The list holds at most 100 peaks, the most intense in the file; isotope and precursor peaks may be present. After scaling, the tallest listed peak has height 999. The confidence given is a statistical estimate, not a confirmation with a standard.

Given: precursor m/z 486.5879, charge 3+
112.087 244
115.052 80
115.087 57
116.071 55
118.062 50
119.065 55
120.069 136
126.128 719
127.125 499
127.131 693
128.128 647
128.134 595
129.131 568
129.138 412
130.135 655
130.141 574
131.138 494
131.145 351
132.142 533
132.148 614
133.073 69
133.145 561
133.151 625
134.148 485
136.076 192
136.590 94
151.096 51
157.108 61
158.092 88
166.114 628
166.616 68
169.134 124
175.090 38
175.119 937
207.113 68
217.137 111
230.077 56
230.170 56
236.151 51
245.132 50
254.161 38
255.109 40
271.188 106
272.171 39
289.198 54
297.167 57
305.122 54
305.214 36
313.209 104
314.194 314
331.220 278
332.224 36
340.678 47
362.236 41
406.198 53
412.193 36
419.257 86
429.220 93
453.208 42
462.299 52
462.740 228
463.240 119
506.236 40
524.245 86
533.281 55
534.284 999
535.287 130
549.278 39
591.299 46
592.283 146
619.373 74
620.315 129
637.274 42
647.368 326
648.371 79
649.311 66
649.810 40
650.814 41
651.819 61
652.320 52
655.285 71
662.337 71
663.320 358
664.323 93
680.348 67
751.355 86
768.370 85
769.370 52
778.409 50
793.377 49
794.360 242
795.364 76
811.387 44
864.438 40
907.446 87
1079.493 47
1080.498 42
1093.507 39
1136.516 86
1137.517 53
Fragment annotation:
ion	m/z
imm. R-NH3	112.09
reporter ion	126.13
reporter ion	127.13
reporter ion	127.13
reporter ion	128.13
reporter ion	128.13
reporter ion	129.13
reporter ion	129.14
reporter ion	130.14
reporter ion	130.14
reporter ion	131.14
reporter ion	131.15
reporter ion	132.14
reporter ion	132.15
reporter ion	133.15
reporter ion	133.15
reporter ion	134.15
imm. Y	136.08
y1-H2O	157.11
y1-NH3	158.09
y2^2+	166.11
y2^2+ iso1	166.62
y1	175.12
int(LM-CO)	217.14
int(LM)	245.13
tag ion	305.21
y2-H2O	313.21
y2-NH3	314.19
y2	331.22
y2 iso1	332.22
y5^2+	340.68
b1	362.24
y6^2+	406.20
b2	419.26
y3-NH3	429.22
y7^2+	462.74
y7^2+ iso1	463.24
int(AYDR)	506.24
b3	534.28
b3 iso1	535.29
y4-H2O	591.30
y4-NH3	592.28
a4	619.37
b4	647.37
b4 iso1	648.37
y5-H2O	662.34
y5-NH3	663.32
y5-NH3 iso1	664.32
y5	680.35
b5	778.41
y6-H2O	793.38
y6-NH3	794.36
y6-NH3 iso1	795.36
y6	811.39
y7-NH3	907.45
y9-NH3	1079.49
y9-NH3 iso1	1080.50
Potential peptides:
* (tmtpro)-GGDLMAYDRR (prob. 99%)
Modifications: a TMTpro tag on the N-terminus
Elemental formula: C55[13C]7H101N17[15N]2O19S
Mass error: +0.1 ppm
Bond coverage: 7 of 9
Protein: Heterogeneous nuclear ribonucleoprotein K (HNRNPK, P61978)
Position in protein: 317-326
Taxon: Homo sapiens
Measured neutral mass: 1456.742 Da
Order not fixed by the main ion series: A6-D8

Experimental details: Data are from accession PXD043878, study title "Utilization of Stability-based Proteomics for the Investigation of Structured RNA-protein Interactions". Organism of origin: Homo sapiens. Experimental condition: strain: LNCaP; material: nuclear lysate. Protein digestion was performed with trypsin. Instrument and fragmentation method: Orbitrap Exploris 480, HCD.